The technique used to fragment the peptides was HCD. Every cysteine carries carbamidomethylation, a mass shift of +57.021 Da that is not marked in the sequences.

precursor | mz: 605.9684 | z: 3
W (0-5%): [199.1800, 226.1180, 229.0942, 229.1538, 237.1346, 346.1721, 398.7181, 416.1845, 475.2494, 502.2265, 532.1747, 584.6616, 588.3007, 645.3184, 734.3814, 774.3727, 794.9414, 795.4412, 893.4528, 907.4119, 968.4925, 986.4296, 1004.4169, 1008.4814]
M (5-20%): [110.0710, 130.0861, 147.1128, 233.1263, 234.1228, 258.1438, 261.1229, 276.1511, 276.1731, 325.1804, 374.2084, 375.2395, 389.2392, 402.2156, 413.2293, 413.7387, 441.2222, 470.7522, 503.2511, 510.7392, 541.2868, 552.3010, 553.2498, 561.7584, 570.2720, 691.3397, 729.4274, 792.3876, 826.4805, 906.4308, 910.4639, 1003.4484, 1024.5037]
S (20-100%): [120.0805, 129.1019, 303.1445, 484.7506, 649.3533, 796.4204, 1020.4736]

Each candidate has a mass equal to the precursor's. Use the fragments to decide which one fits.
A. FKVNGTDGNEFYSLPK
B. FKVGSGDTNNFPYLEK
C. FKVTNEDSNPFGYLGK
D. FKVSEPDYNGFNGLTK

Option B.

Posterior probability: 0.99
Identified fragments: 147.1128 (y1) | 276.1511 (y2) | 389.2392 (y3) | 552.3010 (y4) | 649.3533 (y5) | 325.1804 (y5^2+) | 796.4204 (y6) | 398.7181 (y6^2+) | 910.4639 (y7) | 1024.5037 (y8) | 276.1731 (b2) | 375.2395 (b3) | 691.3397 (b7) | 346.1721 (b7^2+) | 792.3876 (b8) | 906.4308 (b9) | 1020.4736 (b10) | 510.7392 (b10^2+) | 129.1019 (y1-H2O) | 130.0861 (y1-NH3) | 258.1438 (y2-H2O) | 774.3727 (b8-H2O) | 1003.4484 (b10-NH3) | 502.2265 (b10-NH3^2+) | 229.0942 (internal-NN) | 233.1263 (internal-PY-CO) | 261.1229 (internal-PY) | 374.2084 (internal-PYL) | 503.2511 (internal-PYLE) | 120.0805 (Imm-F)